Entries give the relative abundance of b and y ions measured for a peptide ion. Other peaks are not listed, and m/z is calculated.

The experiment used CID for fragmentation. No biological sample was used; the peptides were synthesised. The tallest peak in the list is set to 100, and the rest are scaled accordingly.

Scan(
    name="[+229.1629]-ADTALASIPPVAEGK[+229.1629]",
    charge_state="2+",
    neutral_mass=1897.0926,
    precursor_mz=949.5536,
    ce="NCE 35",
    masses=[376.276,416.234,433.297,517.282,562.340,588.319,633.377,701.403,772.440,829.498,859.472,926.551,972.556,1039.635,1069.609,1126.667,1197.704,1310.788,1381.825,1465.810,1482.873],
    heights=[1,7,5,3,2,8,4,15,20,4,20,100,15,6,1,11,8,3,1,1,4],
    assignment=["y_1","b_2","y_2","b_3","y_3","b_4","y_4","b_5","b_6","y_6","b_7","y_7","b_8","y_8","b_9","y_9","y_10","y_11","y_12","b_13","y_13"]
)

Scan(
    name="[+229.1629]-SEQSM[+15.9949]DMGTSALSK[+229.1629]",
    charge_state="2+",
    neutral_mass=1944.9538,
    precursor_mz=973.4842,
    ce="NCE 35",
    masses=[317.202,376.276,446.245,446.769,463.308,569.802,574.303,576.392,643.320,647.429,661.335,686.836,734.461,808.371,815.387,835.509,892.530,923.398,1023.571,1054.438,1111.460,1138.598,1212.507,1285.633,1299.539,1370.577,1372.665,1483.661,1500.724,1570.693,1629.766],
    heights=[3,17,15,4,27,2,15,16,2,12,8,1,25,4,2,8,26,80,100,10,5,14,4,2,4,8,8,13,4,5,2],
    assignment=["b_1","y_1","b_2","y_7++","y_2","y_9++","b_3","y_3","y_10++","y_4","b_4","y_11++","y_5","b_5","y_13++","y_6","y_7","b_6","y_8","b_7","b_8","y_9","b_9","y_10","b_10","b_11","y_11","b_12","y_12","b_13","y_13"]
)

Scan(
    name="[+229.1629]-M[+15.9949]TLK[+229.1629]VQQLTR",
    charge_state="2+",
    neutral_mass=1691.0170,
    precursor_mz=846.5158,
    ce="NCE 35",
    masses=[276.167,372.722,377.206,389.251,478.253,517.309,524.335,551.351,588.365,591.337,607.893,645.368,652.394,658.417,708.936,744.436,759.460,948.595,1047.664,1101.694,1175.722,1214.778,1303.781,1315.826,1416.865,1517.913],
    heights=[8,3,31,13,16,47,10,31,11,20,71,94,26,49,64,84,72,39,33,71,22,39,13,100,15,66],
    assignment=["y_2","y_6++","b_1","y_3","b_2","y_4","b_5++","y_7++","b_6++","b_3","y_8++","y_5","b_7++","y_9++","b_8++","y_6","b_9++","b_4","b_5","y_7","b_6","y_8","b_7","y_9","b_8","b_9"]
)

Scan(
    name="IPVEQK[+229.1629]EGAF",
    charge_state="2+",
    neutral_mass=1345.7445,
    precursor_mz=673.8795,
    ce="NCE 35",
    masses=[211.144,237.123,310.213,423.187,439.255,454.756,462.789,519.277,527.311,555.821,567.314,568.811,591.340,617.337,780.445,908.504,924.572,1037.547,1053.614,1110.636,1136.615,1181.673,1233.668],
    heights=[3,1,5,3,8,8,11,4,23,17,7,10,46,100,22,19,11,29,2,1,15,1,2],
    assignment=["b_2","y_2","b_3","y_4","b_4","y_6++","b_6++","y_7++","b_7++","b_8++","b_5","y_8++","b_9++","y_9++","y_5","y_6","b_6","y_7","b_7","b_8","y_8","b_9","y_9"]
)

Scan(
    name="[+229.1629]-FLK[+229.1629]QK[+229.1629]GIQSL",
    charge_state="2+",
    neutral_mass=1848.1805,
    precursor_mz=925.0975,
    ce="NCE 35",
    masses=[377.239,490.323,666.952,680.440,695.463,736.982,752.005,816.034,847.581,859.550,874.556,975.639,1002.615,1332.897,1359.872,1389.918,1472.956,1503.003],
    heights=[5,5,21,7,32,10,51,100,33,45,12,11,10,2,10,1,8,2],
    assignment=["b_1","b_2","b_5++","y_8++","b_6++","y_9++","b_7++","b_8++","b_3","b_9++","y_6","b_4","y_7","b_5","y_8","b_6","y_9","b_7"]
)

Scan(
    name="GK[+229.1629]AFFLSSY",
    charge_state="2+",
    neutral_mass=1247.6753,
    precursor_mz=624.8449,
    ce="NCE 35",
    masses=[182.081,269.113,356.145,390.734,415.287,447.276,469.229,486.324,490.792,534.308,596.334,616.298,633.392,763.366,780.461,834.403,893.545,980.577,1067.609],
    heights=[2,8,9,2,6,8,9,5,24,100,23,17,7,2,16,3,32,11,2],
    assignment=["y_1","y_2","y_3","b_5++","b_2","b_6++","y_4","b_3","b_7++","b_8++","y_8++","y_5","b_4","y_6","b_5","y_7","b_6","b_7","b_8"]
)

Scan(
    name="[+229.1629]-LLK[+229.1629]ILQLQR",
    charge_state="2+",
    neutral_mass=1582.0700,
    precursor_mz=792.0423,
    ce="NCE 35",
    masses=[303.178,329.206,343.254,416.262,456.338,463.844,520.386,544.320,564.377,584.415,620.919,640.957,657.404,704.986,770.488,813.596,926.680,1039.764,1127.746,1167.823,1240.830,1280.907,1408.966],
    heights=[3,1,21,6,15,11,17,27,7,46,19,30,30,80,100,27,24,31,24,23,27,12,29],
    assignment=["y_2","y_5++","b_1","y_3","b_2","b_4++","b_5++","y_4","y_7++","b_6++","y_8++","b_7++","y_5","b_8++","y_6","b_3","b_4","b_5","y_7","b_6","y_8","b_7","b_8"]
)

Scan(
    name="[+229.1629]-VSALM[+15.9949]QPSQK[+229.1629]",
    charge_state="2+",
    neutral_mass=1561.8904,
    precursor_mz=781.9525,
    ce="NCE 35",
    masses=[329.239,376.276,416.271,487.308,504.334,538.802,591.366,600.392,617.837,688.419,747.427,816.478,875.486,963.513,1059.571,1076.597,1147.634,1187.629,1234.666],
    heights=[19,34,14,25,8,2,5,44,5,100,29,20,48,32,4,18,8,13,31],
    assignment=["b_1","y_1","b_2","b_3","y_2","y_7++","y_3","b_4","y_9++","y_4","b_5","y_5","b_6","y_6","b_8","y_7","y_8","b_9","y_9"]
)

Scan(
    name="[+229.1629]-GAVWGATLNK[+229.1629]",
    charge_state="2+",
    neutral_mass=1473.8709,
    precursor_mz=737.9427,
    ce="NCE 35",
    masses=[287.192,358.229,376.276,457.297,490.319,509.798,559.332,603.403,643.377,700.398,704.450,771.435,775.488,832.509,872.483,985.567,1018.588,1099.610,1117.657,1188.694],
    heights=[12,46,25,65,32,1,2,25,46,24,33,21,19,89,27,19,100,24,31,6],
    assignment=["b_1","b_2","y_1","b_3","y_2","y_7++","y_8++","y_3","b_4","b_5","y_4","b_6","y_5","y_6","b_7","b_8","y_7","b_9","y_8","y_9"]
)

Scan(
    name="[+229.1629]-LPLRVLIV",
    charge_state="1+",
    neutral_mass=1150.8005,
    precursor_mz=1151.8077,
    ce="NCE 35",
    masses=[343.254,440.307,553.391,599.424,709.492,808.561,809.561,921.645,1034.729],
    heights=[4,1,4,3,19,5,25,18,100],
    assignment=["b_1","b_2","b_3","y_5","b_4","b_5","y_7","b_6","b_7"]
)

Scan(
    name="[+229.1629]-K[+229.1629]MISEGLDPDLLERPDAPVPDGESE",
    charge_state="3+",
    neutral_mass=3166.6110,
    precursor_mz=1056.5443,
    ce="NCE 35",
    masses=[359.738,416.280,459.796,524.317,552.828,587.428,609.370,633.236,666.883,699.313,715.410,718.469,732.305,755.855,772.923,812.397,829.357,831.553,869.910,886.007,900.395,918.585,950.529,975.950,1015.421,1028.579,1032.492,1077.106,1104.649,1112.474,1125.524,1134.619,1170.138,1217.733,1218.664,1268.198,1268.575,1291.102,1332.760,1374.238,1397.618,1402.749,1467.270,1510.702,1544.839,1623.786,1835.866,1950.893],
    heights=[2,2,1,5,3,3,4,38,100,2,2,3,2,1,15,7,14,4,3,7,12,7,12,2,9,22,4,1,3,7,3,49,17,4,6,96,59,1,34,7,6,3,4,3,4,5,16,1],
    assignment=["b_2++","b_3++","b_4++","b_5++","b_6++","b_1","b_7++","y_6","b_8++","y_13++","b_9++","b_2","y_7","y_14++","b_10++","y_15++","y_8","b_3","y_16++","b_12++","y_9","b_4","b_13++","y_18++","y_10","b_14++","y_19++","b_15++","b_6","y_11","y_21++","b_16++","b_17++","b_7","b_18++","b_19++","y_12","y_24++","b_8","b_21++","y_13","b_22++","b_23++","y_14","b_10","y_15","y_17","y_18"]
)

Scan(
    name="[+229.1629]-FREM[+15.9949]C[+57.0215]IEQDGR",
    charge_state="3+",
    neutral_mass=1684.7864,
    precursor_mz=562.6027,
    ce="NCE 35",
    masses=[232.140,475.226,512.713,541.770,604.269,606.291,670.320,727.834,756.345],
    heights=[11,2,3,100,2,3,2,28,2],
    assignment=["y_2","y_4","y_8++","b_6++","y_5","b_7++","b_8++","b_9++","b_10++"]
)

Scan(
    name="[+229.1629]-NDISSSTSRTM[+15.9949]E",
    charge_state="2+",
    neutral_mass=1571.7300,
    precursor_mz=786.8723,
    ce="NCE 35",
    masses=[459.240,589.304,713.346,740.324,746.388,1229.531],
    heights=[20,40,40,40,100,20],
    assignment=["b_2","b_9++","b_11++","y_6","b_5","y_11"]
)